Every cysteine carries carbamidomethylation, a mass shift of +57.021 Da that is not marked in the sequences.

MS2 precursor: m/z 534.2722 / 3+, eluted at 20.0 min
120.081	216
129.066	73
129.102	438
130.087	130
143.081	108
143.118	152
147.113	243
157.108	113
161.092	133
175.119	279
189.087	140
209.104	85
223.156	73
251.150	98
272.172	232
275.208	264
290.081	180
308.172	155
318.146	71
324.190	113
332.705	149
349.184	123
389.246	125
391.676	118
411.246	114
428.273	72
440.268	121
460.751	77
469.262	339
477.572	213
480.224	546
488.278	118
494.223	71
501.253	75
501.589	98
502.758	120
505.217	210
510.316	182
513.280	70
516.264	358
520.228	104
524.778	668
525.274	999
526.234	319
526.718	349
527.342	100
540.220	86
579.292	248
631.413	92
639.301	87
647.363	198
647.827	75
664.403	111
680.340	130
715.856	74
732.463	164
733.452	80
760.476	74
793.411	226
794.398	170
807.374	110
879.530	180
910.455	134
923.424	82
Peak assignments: 143.118 is a2; 157.108 is y1-H2O; 175.119 is y1; 308.172 is b3; 349.184 is y3; 477.572 is y12+++; 480.224 is y4; 501.253 is y13+++; 501.589 is y13+++ 13C; 502.758 is b9-H2O++; 579.292 is y5; 680.340 is y6; 715.856 is y12++; 923.424 is y8
Suggested sequence: VAHLEKENTVMSSR
Probability: 90%
Theoretical neutral mass: 1599.8039 Da
Error: -5.7 ppm
Bonds covered: 9 of 13
Protein match: C1q domain-containing protein (LOC127369262, A0A8C4H1B5)
Residues: 66-79
Residues the ladder does not order: L4-K6, E7-N8

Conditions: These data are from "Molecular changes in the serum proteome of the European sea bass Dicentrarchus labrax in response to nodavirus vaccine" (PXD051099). Taxon: Dicentrarchus labrax. Experimental condition: material: blood serum. Peptides were produced with trypsin as the protease. The experiment used Orbitrap Exploris 480 as its mass spectrometer.